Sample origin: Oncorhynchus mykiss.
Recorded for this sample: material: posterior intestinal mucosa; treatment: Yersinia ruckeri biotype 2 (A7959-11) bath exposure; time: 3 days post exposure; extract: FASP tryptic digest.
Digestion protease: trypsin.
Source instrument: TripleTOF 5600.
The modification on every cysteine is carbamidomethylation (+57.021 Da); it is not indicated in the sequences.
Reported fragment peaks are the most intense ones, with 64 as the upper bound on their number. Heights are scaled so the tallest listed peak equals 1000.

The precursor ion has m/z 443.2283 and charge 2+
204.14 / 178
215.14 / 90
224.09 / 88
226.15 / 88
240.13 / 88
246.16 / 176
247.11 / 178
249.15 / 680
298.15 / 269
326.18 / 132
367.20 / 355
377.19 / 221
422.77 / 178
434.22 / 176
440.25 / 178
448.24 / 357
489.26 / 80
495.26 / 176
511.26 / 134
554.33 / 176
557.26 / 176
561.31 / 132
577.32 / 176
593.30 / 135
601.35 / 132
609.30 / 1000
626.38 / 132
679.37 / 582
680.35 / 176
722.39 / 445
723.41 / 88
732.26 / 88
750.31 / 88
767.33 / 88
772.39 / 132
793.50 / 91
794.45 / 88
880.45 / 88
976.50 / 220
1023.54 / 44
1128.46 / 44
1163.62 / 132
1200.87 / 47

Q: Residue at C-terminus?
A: K, lysine.

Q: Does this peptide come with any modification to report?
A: Modifications to report: none.

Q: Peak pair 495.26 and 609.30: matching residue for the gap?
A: Observed 114.04, residue mass 114.04, matched to asparagine (N).

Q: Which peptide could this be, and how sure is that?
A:
* YLNQYGK 99%

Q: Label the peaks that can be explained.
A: y2 204.14 | y3 367.20 | y4 495.26 | y5 609.30 | y6 722.39 | precursor-H2O^2+ 434.22

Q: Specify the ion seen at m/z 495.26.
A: Peak m/z 495.26 -> y4: the last 4 residues (QYGK), charge 1+.

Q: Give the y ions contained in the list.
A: y2, y3, y4, y5 and y6.

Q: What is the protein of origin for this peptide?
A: N-acetylglucosamine-6-sulfatase (gnsb, A0A8L0DPZ7), residues 145 to 151.

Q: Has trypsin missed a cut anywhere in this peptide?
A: No site was missed.